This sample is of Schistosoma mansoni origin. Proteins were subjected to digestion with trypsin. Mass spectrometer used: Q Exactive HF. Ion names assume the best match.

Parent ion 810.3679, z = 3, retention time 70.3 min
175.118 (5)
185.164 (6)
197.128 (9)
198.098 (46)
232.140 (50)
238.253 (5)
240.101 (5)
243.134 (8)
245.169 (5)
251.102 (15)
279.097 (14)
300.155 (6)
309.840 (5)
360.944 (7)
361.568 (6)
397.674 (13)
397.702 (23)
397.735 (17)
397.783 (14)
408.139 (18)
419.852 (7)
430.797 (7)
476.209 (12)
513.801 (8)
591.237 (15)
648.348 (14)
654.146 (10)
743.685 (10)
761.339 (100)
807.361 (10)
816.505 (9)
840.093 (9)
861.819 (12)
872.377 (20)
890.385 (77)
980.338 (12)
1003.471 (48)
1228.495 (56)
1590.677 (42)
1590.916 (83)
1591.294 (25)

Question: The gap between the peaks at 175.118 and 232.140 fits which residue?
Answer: gap=57.022; residue=glycine (G); residue mass=57.021

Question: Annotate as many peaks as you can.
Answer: y1+ +R 175.12 | y2+ +G 232.14 | y4+ +ED 476.21 | y5+ +D 591.24 | y7+ +GL 761.34 | y8+ +E 890.39 | y9+ +I 1003.47 | b2+ +DY 279.10 | b3+ +E 408.14 | b10+ 1228.50 | y8-H2O+ 872.38 | a2+ 251.10 | internal EI 243.13 | internal IEG 300.16

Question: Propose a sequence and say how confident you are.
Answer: DYEIDGKDYEVVIEGLDEDGR
Estimated probability: 0.99

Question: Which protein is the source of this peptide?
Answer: Basement membrane-specific heparan sulfate proteoglycan core protein (A0A5K4F322), residues 3773 to 3793; it is shared, with other genes numbering 1.

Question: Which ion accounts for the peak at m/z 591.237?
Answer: m/z 591.237: y5+, the last 5 residues (DEDGR), charge 1+.